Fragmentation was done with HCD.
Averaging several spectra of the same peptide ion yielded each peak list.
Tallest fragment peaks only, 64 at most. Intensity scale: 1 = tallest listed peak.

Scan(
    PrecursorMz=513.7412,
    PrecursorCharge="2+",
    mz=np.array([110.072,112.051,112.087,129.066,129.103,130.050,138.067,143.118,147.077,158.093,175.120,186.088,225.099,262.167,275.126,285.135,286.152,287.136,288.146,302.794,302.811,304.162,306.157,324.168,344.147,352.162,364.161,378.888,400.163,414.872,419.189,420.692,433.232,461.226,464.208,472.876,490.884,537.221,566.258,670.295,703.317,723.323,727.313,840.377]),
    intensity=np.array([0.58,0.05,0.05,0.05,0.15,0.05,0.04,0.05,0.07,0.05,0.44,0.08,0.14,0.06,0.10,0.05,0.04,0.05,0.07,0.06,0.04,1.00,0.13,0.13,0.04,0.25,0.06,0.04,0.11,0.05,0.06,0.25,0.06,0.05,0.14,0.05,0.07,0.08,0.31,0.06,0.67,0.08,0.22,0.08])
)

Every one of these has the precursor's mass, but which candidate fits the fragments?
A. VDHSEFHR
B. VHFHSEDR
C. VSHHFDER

C, that is, VSHHFDER. Matched b and y fragment ions: 3 for A, 3 for B and 12 for C.

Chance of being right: 99%
Labelled peaks: 110.07 is H immonium, 112.09 is R-NH3 immonium, 158.09 is y1-NH3, 175.12 is y1, 225.10 is SH internal, 275.13 is HH internal, 285.14 is HF internal, 286.15 is y2-H2O, 287.14 is y2-NH3, 304.16 is y2, 306.16 is b3-H2O, 324.17 is b3, 352.16 is y5++, 400.16 is HFD internal, 419.19 is y3, 420.69 is y6++, 433.23 is a4, 461.23 is b4, 464.21 is y7++, 537.22 is HHFD internal, 566.26 is y4, 703.32 is y5, 723.32 is b6, 840.38 is y6